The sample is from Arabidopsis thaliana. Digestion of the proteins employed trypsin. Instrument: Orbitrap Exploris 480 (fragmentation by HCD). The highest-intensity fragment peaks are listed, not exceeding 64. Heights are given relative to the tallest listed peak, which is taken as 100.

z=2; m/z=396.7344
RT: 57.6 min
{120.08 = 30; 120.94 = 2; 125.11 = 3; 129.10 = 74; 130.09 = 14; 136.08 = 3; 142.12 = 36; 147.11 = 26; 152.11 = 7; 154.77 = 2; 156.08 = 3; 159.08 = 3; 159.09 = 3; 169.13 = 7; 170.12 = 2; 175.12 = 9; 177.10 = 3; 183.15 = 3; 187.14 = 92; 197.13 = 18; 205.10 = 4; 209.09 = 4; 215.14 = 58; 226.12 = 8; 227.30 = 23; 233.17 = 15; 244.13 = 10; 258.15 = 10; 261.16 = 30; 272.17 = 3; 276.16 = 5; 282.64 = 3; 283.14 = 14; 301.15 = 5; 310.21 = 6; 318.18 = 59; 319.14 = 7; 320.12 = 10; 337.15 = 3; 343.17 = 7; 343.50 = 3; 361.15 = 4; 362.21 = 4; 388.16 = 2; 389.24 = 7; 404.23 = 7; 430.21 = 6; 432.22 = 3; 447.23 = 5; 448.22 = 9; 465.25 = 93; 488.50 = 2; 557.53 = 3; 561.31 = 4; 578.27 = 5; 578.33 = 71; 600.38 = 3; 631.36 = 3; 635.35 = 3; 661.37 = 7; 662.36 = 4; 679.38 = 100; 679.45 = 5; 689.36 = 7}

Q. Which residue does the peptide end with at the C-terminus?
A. K = lysine.

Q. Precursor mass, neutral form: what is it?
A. 791.454 Da, calculated as (m/z − 1.00728) × 2.

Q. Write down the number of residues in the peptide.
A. 7 amino acid residues.

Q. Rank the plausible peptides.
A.
* ITIFGNK - very strong, 99%

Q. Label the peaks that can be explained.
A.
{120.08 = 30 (imm(F)); 120.94 = 2 (unknown); 125.11 = 3 (unknown); 129.10 = 74 (y1-H2O); 130.09 = 14 (y1-NH3); 136.08 = 3 (unknown); 142.12 = 36 (unknown); 147.11 = 26 (y1); 152.11 = 7 (unknown); 154.77 = 2 (unknown); 156.08 = 3 (unknown); 159.08 = 3 (unknown); 159.09 = 3 (unknown); 169.13 = 7 (unknown); 170.12 = 2 (unknown); 175.12 = 9 (unknown); 177.10 = 3 (FG-CO internal); 183.15 = 3 (unknown); 187.14 = 92 (a2); 197.13 = 18 (b2-H2O); 205.10 = 4 (FG internal); 209.09 = 4 (unknown); 215.14 = 58 (b2); 226.12 = 8 (unknown); 227.30 = 23 (unknown); 233.17 = 15 (unknown); 244.13 = 10 (y2-NH3); 258.15 = 10 (unknown); 261.16 = 30 (y2); 272.17 = 3 (unknown); 276.16 = 5 (unknown); 282.64 = 3 (unknown); 283.14 = 14 (unknown); 301.15 = 5 (y3-NH3); 310.21 = 6 (b3-H2O); 318.18 = 59 (y3); 319.14 = 7 (FGN internal); 320.12 = 10 (unknown); 337.15 = 3 (unknown); 343.17 = 7 (unknown); 343.50 = 3 (unknown); 361.15 = 4 (unknown); 362.21 = 4 (TIF internal); 388.16 = 2 (unknown); 389.24 = 7 (unknown); 404.23 = 7 (unknown); 430.21 = 6 (unknown); 432.22 = 3 (IFGN internal); 447.23 = 5 (y4-H2O); 448.22 = 9 (y4-NH3); 465.25 = 93 (y4); 488.50 = 2 (unknown); 557.53 = 3 (unknown); 561.31 = 4 (y5-NH3); 578.27 = 5 (unknown); 578.33 = 71 (y5); 600.38 = 3 (unknown); 631.36 = 3 (unknown); 635.35 = 3 (unknown); 661.37 = 7 (y6-H2O); 662.36 = 4 (unknown); 679.38 = 100 (y6); 679.45 = 5 (unknown); 689.36 = 7 (unknown)}

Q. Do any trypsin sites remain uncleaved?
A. None.

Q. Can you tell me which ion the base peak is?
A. m/z 679.38: y6, the last 6 residues (TIFGNK), charge 1+.

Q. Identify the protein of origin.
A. Syntaxin-51 (SYP51, Q9SA23), residues 50 to 56 (other genes whose proteins hold it: 1).